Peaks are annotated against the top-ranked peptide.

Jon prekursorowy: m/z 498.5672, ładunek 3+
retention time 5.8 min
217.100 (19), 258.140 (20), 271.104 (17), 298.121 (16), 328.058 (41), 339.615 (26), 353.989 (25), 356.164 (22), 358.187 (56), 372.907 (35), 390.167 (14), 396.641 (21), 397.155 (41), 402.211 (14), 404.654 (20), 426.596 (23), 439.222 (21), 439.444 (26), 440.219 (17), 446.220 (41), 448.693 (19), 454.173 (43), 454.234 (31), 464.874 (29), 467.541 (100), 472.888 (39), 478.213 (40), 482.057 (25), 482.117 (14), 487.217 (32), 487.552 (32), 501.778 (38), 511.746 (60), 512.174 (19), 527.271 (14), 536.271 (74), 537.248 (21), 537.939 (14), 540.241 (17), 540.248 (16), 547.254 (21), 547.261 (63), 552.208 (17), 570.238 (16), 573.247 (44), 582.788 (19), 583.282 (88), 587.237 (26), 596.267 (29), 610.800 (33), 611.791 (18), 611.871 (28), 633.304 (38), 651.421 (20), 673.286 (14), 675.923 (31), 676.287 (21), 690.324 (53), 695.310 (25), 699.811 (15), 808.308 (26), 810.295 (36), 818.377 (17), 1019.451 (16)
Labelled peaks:
y3 +YEK 439.222
y4 +P 536.271
y7++ +DKQ 454.234
y8++ +D 511.746
y9++ +A 547.261
y10++ +A 582.788
y11++ +T 633.304
y12++ +N 690.324
b6 587.237
y2-H2O 258.140
internal-PYE 390.167
internal-DDKQ 487.217
Peptide: NNTAADDKQPYEK
Posterior probability: 99%
Also possible: none
Mods: none; Chemical formula: C62H96N18O25; Calculated monoisotopic mass: 1492.6794 Da; Taxon: Mus musculus; Precursor neutral mass: 1492.680 Da; Residues the ladder does not order: D7-Q9, Y11-K13

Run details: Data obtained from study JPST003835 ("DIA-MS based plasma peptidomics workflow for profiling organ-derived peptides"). Origin (species): Mus musculus. The sample: material: plasma; extract: endogenous peptide extract. The spectra come from peptides that were not subjected to protease digestion. The measurements were made on timsTOF HT.